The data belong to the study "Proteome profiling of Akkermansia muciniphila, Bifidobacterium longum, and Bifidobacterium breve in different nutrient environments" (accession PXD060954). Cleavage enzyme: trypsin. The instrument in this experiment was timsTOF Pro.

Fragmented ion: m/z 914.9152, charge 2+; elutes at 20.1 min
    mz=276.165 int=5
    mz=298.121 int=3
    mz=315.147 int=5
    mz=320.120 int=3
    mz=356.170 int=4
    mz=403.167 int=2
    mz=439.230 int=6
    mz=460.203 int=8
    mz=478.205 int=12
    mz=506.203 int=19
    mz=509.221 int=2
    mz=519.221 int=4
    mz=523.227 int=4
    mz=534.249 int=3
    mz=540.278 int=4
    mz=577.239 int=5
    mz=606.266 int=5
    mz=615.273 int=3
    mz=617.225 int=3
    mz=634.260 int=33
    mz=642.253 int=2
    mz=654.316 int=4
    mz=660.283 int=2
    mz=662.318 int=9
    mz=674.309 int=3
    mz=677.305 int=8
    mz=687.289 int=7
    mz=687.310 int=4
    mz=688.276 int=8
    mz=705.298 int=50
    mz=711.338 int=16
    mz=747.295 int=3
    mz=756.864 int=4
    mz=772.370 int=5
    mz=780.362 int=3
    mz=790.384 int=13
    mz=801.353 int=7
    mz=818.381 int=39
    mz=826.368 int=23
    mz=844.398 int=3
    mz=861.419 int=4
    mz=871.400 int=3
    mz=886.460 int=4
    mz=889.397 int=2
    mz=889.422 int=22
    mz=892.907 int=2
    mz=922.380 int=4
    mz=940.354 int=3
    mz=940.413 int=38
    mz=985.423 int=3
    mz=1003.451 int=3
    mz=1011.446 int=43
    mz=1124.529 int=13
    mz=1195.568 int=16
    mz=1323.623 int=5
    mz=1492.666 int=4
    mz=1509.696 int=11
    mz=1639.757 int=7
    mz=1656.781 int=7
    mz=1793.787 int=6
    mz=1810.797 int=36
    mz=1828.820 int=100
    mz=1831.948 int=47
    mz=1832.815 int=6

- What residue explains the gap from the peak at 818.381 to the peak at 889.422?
  The interval measures 71.041 and matches alanine (A), residue mass 71.037.

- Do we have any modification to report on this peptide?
  Yes, this peptide has deamidation on N10.

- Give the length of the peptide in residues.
  It has 16 residues.

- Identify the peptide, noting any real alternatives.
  {"GDFWQALANN[Deamidated]GNTYTR": "secure, 99%"}

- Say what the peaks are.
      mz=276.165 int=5 y2
    mz=298.121 int=3 unassigned
    mz=315.147 int=5 internal WQ
    mz=320.120 int=3 b3
    mz=356.170 int=4 unassigned
    mz=403.167 int=2 unassigned
    mz=439.230 int=6 y3
    mz=460.203 int=8 unassigned
    mz=478.205 int=12 a4
    mz=506.203 int=19 b4
    mz=509.221 int=2 unassigned
    mz=519.221 int=4 unassigned
    mz=523.227 int=4 unassigned
    mz=534.249 int=3 unassigned
    mz=540.278 int=4 y4
    mz=577.239 int=5 internal DFWQ
    mz=606.266 int=5 a5
    mz=615.273 int=3 unassigned
    mz=617.225 int=3 b5-NH3
    mz=634.260 int=33 b5
    mz=642.253 int=2 unassigned
    mz=654.316 int=4 y5
    mz=660.283 int=2 unassigned
    mz=662.318 int=9 y12(2+)
    mz=674.309 int=3 unassigned
    mz=677.305 int=8 a6
    mz=687.289 int=7 b6-H2O
    mz=687.310 int=4 unassigned
    mz=688.276 int=8 b6-NH3
    mz=705.298 int=50 b6
    mz=711.338 int=16 y6
    mz=747.295 int=3 unassigned
    mz=756.864 int=4 unassigned
    mz=772.370 int=5 unassigned
    mz=780.362 int=3 unassigned
    mz=790.384 int=13 a7
    mz=801.353 int=7 b7-NH3
    mz=818.381 int=39 b7
    mz=826.368 int=23 y7
    mz=844.398 int=3 unassigned
    mz=861.419 int=4 a8
    mz=871.400 int=3 b8-H2O
    mz=886.460 int=4 unassigned
    mz=889.397 int=2 unassigned
    mz=889.422 int=22 b8
    mz=892.907 int=2 unassigned
    mz=922.380 int=4 unassigned
    mz=940.354 int=3 unassigned
    mz=940.413 int=38 y8
    mz=985.423 int=3 unassigned
    mz=1003.451 int=3 b9
    mz=1011.446 int=43 y9
    mz=1124.529 int=13 y10
    mz=1195.568 int=16 y11
    mz=1323.623 int=5 y12
    mz=1492.666 int=4 y13-NH3
    mz=1509.696 int=11 y13
    mz=1639.757 int=7 y14-NH3
    mz=1656.781 int=7 y14
    mz=1793.787 int=6 unassigned
    mz=1810.797 int=36 unassigned
    mz=1828.820 int=100 precursor
    mz=1831.948 int=47 unassigned
    mz=1832.815 int=6 unassigned

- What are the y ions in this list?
  y2, y3, y4, y5, y6, y7, y8, y9, y10, y11, y12, y13 and y14.